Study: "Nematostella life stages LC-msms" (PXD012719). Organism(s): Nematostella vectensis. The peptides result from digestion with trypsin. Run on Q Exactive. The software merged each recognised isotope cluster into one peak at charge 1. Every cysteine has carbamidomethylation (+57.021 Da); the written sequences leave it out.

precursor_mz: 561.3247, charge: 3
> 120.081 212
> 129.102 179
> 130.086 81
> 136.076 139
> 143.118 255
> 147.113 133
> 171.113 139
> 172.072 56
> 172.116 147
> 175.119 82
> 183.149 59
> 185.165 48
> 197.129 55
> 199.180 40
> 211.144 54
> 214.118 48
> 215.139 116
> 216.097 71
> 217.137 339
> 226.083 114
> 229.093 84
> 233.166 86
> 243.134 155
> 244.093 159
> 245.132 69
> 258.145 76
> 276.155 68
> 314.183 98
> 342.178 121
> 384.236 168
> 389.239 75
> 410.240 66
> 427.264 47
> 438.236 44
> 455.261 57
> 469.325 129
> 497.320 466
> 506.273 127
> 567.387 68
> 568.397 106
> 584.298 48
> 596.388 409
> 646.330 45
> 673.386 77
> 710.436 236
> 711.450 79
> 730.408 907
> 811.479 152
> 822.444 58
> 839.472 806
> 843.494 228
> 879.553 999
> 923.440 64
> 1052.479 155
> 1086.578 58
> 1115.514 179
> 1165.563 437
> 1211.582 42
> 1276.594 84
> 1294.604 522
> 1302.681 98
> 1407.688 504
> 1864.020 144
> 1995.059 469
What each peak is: 147.113 y1 | 276.155 y2 | 389.239 y3 | 673.386 y6 | 730.408 y7 | 843.494 y8 | 1086.578 y10 | 384.236 b3 | 497.320 b4 | 596.388 b5 | 710.436 b6 | 839.472 b7 | 129.102 y1-H2O | 130.086 y1-NH3 | 258.145 y2-H2O | 120.081 b2-NH3++ | 822.444 b7-NH3 | 469.325 a4 | 568.397 a5 | 811.479 a7 | 229.093 GGN internal | 342.178 LGGN internal | 455.261 QLVN internal
Best match: RVQLVNELGGNLIEK
Estimated confidence: firm
Formula: C73H128N22O23; Calculated monoisotopic mass: 1680.9523 Da; Backbone bonds with an ion: 10 of 14; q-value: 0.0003; Measured neutral mass: 1680.952 Da